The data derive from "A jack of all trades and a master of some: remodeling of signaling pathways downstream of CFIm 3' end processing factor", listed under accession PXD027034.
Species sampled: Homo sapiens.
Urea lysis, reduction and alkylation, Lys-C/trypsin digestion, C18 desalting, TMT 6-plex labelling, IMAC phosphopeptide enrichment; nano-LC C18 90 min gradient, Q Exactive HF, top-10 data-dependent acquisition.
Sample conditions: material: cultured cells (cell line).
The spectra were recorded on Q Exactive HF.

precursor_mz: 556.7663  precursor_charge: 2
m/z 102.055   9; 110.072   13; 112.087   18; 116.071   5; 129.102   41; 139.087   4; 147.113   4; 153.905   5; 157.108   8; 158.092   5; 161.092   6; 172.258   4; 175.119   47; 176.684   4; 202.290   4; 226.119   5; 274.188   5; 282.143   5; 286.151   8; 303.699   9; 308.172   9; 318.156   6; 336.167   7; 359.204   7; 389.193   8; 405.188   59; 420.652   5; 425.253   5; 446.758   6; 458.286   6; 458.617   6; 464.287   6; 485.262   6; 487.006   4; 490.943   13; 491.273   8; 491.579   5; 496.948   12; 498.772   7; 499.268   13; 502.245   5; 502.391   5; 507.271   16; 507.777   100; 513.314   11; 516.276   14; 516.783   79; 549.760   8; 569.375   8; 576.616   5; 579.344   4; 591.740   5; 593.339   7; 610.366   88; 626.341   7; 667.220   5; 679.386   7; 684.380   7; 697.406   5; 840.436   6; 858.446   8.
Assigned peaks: no assignments
Proposed peptide: not identified